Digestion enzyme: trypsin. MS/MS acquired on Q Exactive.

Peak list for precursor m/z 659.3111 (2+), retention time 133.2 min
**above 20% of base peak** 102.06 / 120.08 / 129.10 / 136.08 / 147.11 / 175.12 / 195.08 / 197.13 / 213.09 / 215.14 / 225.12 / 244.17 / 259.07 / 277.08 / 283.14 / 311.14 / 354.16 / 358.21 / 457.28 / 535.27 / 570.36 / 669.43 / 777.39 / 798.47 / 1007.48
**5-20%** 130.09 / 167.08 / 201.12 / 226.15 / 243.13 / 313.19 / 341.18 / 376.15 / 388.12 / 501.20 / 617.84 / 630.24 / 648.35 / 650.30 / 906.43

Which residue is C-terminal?
Arginine, written R.

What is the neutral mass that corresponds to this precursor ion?
Computed: 1316.608 Da. Method: (m/z − 1.00728) × 2.

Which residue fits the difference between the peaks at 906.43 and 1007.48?
The gap amounts to 101.05; the matching residue is threonine (T) at residue mass 101.05.

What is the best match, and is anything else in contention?
1. YFTEELSLC(+57.02)R (99%)

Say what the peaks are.
175.12 -> y1, 535.27 -> y4, 648.35 -> y5, 777.39 -> y6, 906.43 -> y7, 1007.48 -> y8, 311.14 -> b2, 283.14 -> a2, 650.30 -> parent-H2O++, 102.06 -> imm E, 120.08 -> imm F, 136.08 -> imm Y
Likely also present: ELEM(+15.99)EVIVNPK/2 at m/z 658.84, with 147.11 -> y1, 243.13 -> b2, 244.17 -> y2, 358.21 -> y3, 457.28 -> y4, 570.36 -> y5, 669.43 -> y6, 798.47 -> y7